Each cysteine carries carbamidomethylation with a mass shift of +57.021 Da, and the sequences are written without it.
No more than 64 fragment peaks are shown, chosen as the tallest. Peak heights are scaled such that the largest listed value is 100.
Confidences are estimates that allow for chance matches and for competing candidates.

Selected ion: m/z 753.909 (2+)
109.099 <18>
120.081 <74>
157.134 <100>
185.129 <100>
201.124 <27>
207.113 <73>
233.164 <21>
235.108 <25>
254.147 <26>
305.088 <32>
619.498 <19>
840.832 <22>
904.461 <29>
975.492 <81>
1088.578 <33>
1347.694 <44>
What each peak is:
mz,ion
904.461,y8
975.492,y9 +A
1088.578,y10 +L
185.129,b2 +AL
254.147,b3-H2O
157.134,a2
201.124,int LS
207.113,int SF-CO
235.108,int SF
120.081,Imm-F
Sequence: ALSFLADTLEALDK [0.90]
Mods: none
Chemical formula: C68H111N15O23
Matched intensity: 78%
Bond coverage: 4 of 13
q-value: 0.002
Protein: MMS19 nucleotide excision repair protein (SMACR_00240, A0A8S9A410)
Residues: 80-93
Taxon: Sordaria macrospora
Order taken from the database: A1-L2, S3-F4, D7-K14

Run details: organism=Sordaria macrospora. Mycelium (liquid SWG, 4 days) or ascospores (solid SWG, 9-12 days) ground in liquid nitrogen, lysed; 12% SDS-PAGE lanes cut into 6 slices, in-gel digestion, C18 STAGE tips; nanoLC C18 on Q Exactive HF, data-dependent top-10 HCD. Sample conditions: genotype: wild type; medium: SWG medium. Digestion protease: trypsin. MS2 spectra: HCD, acquired on Q Exactive HF.